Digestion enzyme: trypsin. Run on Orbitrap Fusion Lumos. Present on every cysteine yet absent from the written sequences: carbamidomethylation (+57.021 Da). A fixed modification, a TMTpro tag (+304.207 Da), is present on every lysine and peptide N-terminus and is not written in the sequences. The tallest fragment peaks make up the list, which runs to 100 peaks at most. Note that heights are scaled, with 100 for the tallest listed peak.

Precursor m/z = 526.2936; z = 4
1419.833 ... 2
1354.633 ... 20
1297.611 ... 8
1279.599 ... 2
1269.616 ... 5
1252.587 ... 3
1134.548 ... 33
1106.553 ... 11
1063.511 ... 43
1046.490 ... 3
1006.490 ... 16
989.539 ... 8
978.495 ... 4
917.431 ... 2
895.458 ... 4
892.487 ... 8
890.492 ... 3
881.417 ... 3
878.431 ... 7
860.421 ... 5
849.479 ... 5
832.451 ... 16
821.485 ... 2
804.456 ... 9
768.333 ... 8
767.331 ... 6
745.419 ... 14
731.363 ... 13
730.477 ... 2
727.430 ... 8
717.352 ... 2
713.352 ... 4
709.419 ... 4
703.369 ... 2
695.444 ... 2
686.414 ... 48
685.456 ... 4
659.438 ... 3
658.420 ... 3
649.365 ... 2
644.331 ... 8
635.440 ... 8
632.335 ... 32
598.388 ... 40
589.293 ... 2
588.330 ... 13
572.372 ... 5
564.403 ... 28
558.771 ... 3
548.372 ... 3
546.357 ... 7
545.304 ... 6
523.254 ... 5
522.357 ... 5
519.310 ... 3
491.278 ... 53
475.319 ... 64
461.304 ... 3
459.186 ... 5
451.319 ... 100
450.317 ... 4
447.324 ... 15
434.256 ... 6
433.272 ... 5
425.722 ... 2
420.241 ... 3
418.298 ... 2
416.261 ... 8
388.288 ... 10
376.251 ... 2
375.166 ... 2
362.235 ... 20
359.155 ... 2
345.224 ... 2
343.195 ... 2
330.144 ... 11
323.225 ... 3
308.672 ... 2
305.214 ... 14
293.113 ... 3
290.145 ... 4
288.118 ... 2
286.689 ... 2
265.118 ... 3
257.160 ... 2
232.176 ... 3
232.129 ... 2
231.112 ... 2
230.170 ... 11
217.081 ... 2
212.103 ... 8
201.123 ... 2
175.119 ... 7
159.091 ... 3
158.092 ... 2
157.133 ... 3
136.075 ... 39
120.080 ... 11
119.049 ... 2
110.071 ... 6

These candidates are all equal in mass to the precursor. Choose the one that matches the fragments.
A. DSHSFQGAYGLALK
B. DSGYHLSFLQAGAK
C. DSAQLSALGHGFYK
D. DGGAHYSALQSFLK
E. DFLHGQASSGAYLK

Answer: A
Ion types: b and y; matched: 12 for A, 3 for B, 2 for C, 4 for D and 3 for E.

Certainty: 0.99
Identified fragments:
m/z 110.071: Imm-H
m/z 120.080: Imm-F
m/z 136.075: Imm-Y
m/z 305.214: cleaved tag
m/z 420.241: b1
m/z 451.319: y1
m/z 523.254: b7-H2O++
m/z 558.771: b8-H2O++
m/z 564.403: y2
m/z 635.440: y3
m/z 644.331: b3
m/z 703.369: a4
m/z 713.352: b4-H2O
m/z 731.363: b4
m/z 860.421: b5-H2O
m/z 878.431: b5
m/z 978.495: a6
m/z 1006.490: b6
m/z 1046.490: b7-NH3
m/z 1063.511: b7
m/z 1106.553: a8
m/z 1134.548: b8
m/z 1269.616: a9
m/z 1279.599: b9-H2O
m/z 1297.611: b9
m/z 1354.633: b10